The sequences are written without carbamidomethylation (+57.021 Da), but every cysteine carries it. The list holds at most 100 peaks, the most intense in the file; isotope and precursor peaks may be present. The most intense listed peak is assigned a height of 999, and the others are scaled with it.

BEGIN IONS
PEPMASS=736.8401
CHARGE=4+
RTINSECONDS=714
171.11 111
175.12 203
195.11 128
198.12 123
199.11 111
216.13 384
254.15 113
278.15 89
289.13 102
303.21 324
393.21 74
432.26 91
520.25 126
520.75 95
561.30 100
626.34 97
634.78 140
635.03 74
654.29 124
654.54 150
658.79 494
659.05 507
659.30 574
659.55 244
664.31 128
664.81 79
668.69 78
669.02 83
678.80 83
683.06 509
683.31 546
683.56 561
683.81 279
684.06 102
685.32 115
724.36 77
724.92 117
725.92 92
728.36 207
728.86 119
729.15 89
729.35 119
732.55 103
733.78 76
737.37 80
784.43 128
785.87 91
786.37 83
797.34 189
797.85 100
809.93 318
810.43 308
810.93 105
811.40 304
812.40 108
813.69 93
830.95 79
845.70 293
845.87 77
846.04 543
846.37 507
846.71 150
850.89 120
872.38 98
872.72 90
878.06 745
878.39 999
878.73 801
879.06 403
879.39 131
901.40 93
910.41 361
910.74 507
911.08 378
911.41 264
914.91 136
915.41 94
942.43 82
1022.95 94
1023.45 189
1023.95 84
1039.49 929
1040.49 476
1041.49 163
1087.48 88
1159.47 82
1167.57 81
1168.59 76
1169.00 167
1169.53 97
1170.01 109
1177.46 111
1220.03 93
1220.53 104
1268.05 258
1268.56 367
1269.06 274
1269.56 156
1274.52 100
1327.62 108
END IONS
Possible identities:
* SKPPPTYESEEEDKCKPMSYEEKR	99%
Modified residues: only the fixed ones; Elemental formula: C125H194N32O46S2; Calculated monoisotopic mass: 2943.3266 Da; Precursor mass error: +1.6 ppm; Intensity explained: 79%; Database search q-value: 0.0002; Species: Homo sapiens; Measured neutral mass: 2943.331 Da; Order not shown by the fragments: S1-K2, S9-E10
Matched peaks: 175.12 = y1; 303.21 = y2; 432.26 = y3; 561.30 = y4; 724.36 = y5; 811.40 = y6; 942.43 = y7; 1039.49 = y8; 520.25 = y8 2+; 1167.57 = y9; 1327.62 = y10; 664.31 = y10 2+; 728.36 = y11 2+; 785.87 = y12 2+; 914.91 = y14 2+; 1022.95 = y16 2+; 1087.48 = y17 2+; 1169.00 = y18 2+; 1268.05 = y20 2+; 845.70 = y20 3+; 878.06 = y21 3+; 658.79 = y21 4+; 910.41 = y22 3+; 683.06 = y22 4+; 216.13 = b2; 254.15 = b5 2+; 198.12 = b2-H2O; 199.11 = b2-NH3; 393.21 = b4-NH3; 678.80 = b12-H2O 2+; 195.11 = int. PP; 289.13 = int. KC; 685.32 = int. PPPTYE; 520.75 = y8 2+ 13C; 659.05 = y21 4+ 13C; 659.30 = y21 4+ 13C2; 659.55 = y21 4+ 13C3; 664.81 = y10 2+ 13C; 683.31 = y22 4+ 13C; 683.56 = y22 4+ 13C2; 683.81 = y22 4+ 13C3; 728.86 = y11 2+ 13C; 729.35 = y11 2+ 13C2; 812.40 = y6 13C; 846.04 = y20 3+ 13C; 846.37 = y20 3+ 13C2; 846.71 = y20 3+ 13C3; 878.39 = y21 3+ 13C; 878.73 = y21 3+ 13C2; 879.06 = y21 3+ 13C3; 910.74 = y22 3+ 13C; 911.08 = y22 3+ 13C2; 911.41 = y22 3+ 13C3; 915.41 = y14 2+ 13C; 1023.45 = y16 2+ 13C; 1023.95 = y16 2+ 13C2; 1040.49 = y8 13C; 1041.49 = y8 13C2; 1268.56 = y20 2+ 13C; 1269.06 = y20 2+ 13C2; 1269.56 = y20 2+ 13C3

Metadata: The material is from Homo sapiens. Recorded for this sample: strain: HEK293T; material: Myc-BRD4 immunoprecipitate gel band; genotype: overexpression of Myc-BRD4. Proteolytic enzyme: trypsin. Acquisition details: instrument Orbitrap Fusion Lumos, fragmentation HCD.